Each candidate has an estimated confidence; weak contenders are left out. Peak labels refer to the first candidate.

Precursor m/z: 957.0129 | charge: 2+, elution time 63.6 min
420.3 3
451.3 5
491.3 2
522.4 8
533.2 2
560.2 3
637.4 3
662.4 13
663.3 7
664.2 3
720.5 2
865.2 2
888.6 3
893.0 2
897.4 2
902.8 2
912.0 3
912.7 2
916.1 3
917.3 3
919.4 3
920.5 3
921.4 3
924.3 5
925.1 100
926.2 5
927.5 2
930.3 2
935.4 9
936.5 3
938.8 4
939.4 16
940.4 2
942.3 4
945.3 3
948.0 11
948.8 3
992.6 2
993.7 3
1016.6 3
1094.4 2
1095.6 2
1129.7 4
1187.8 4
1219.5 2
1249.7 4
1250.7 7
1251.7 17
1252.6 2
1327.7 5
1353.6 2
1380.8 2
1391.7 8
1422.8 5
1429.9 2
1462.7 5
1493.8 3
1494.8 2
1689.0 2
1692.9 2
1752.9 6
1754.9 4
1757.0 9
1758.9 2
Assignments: y1 +K(+304.21) (451.3), y2 +A (522.4), y3 +D (637.4), y8 (1251.7), y9 +E (1380.8), y10 +L (1493.8), b1 +(+304.21)-D (420.3), b2 +L (533.2), b3 +E (662.4), b5 +PE (888.6), b6 +Q (1016.6), b7 +L (1129.7), b9 +M(+15.99)D (1391.7), b10 +A (1462.7), p-H2O++ (948.0), b3 isotope (663.3), y8 isotope (1252.6), y10 isotope (1494.8)
Peptide candidates:
1. (+304.21)-DLEPEQLM(+15.99)DAK(+304.21) (99%)
PTMs: a TMTpro tag on the N-terminus, oxidation on M8 and a TMTpro tag on K11
Theoretical neutral mass: 1912.0109 Da
Matched intensity: 28%
Cleavages seen: 9 of 10
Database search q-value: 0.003
Observed mass: 1912.011 Da

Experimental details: Taxonomy: Drosophila melanogaster. Recorded for this sample: material: larval brain; extract: streptavidin pull-down of biotinylated proteins. Proteins were digested with trypsin. Spectra from Orbitrap Fusion Lumos, fragmentation method CID. Fragment masses are of low resolution, good to about 0.5 m/z.